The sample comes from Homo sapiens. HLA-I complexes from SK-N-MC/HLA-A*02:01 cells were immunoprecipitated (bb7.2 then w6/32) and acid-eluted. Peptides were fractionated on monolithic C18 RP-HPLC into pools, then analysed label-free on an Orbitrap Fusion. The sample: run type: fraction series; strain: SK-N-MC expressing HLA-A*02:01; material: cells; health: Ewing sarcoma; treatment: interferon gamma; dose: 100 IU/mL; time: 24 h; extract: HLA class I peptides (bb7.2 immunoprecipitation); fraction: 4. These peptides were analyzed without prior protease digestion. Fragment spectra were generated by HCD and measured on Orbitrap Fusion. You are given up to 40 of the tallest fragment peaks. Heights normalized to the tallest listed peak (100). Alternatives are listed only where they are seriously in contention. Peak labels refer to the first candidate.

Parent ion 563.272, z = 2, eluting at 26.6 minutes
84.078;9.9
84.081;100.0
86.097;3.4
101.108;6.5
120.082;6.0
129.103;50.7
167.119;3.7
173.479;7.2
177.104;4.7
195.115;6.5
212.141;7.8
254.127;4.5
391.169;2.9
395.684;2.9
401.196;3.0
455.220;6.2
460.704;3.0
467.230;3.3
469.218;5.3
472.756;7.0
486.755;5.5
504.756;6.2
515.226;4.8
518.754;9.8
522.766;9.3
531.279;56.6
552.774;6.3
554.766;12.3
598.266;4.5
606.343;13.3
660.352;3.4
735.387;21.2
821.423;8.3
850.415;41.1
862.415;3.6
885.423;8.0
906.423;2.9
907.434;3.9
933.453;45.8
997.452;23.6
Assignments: 84.08 immonium K-NH3; 531.28 parent-CH4SO++; 933.45 y_8-CH4SO+; 850.42 y_7+; 997.45 y_8+; 735.39 y_6+; 606.34 y_5+; 554.77 parent-NH3++; 518.75 b_8++; 212.14 b_2-CH4SO+; 101.11 a_1+; 120.08 immonium F; 469.22 b_7++; 515.23 internal-DENR; 460.70 b_7-NH3++; 391.17 b_3+; 395.68 b_6++
First choice: KM[+15.9949]DENRFVA 99%
Modifications: oxidation on M2; Formula: C47H76N14O16S; Calculated mass: 1124.5284 Da; Share of listed intensity explained: 68%; Bonds covered: 7 of 8; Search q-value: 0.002; Measured neutral mass: 1124.529 Da; Order not shown by the fragments: N5-R6